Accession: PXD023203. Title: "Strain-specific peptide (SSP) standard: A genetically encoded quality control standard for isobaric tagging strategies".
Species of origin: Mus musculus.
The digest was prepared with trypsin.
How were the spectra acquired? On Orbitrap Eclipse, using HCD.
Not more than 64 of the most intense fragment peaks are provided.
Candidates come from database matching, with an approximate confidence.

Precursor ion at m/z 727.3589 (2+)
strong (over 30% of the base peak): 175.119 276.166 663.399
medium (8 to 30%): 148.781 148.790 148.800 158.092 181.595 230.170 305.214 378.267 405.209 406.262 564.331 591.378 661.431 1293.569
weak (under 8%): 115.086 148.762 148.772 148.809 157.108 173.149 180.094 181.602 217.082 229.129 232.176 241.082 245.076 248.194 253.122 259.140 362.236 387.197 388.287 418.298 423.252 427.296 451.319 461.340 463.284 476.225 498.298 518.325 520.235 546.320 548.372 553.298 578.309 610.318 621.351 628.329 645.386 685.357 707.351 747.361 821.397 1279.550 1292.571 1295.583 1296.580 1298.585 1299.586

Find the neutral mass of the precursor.
1452.703 Da, which is the difference m/z − 1.00728 multiplied by 2.

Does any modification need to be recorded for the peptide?
Yes, this peptide carries a TMTpro tag on the N-terminus.

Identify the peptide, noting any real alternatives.
1. [TMTpro]-GSEENLDETR (99%)

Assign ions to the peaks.
157.108,y1-H2O
158.092,y1-NH3
175.119,y1
259.140,y2-NH3
276.166,y2
305.214,intact tag
362.236,b1
387.197,y3-H2O
405.209,y3
520.235,y4
578.309,b3
707.351,b4
747.361,y6
821.397,b5

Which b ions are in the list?
b1, b3, b4 and b5.

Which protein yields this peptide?
Alpha-adducin (Add1, Q9QYC0), residues 585 to 594.

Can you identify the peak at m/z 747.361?
The identity of the m/z 747.361 peak is y6: the last 6 residues (NLDETR), charge 1+.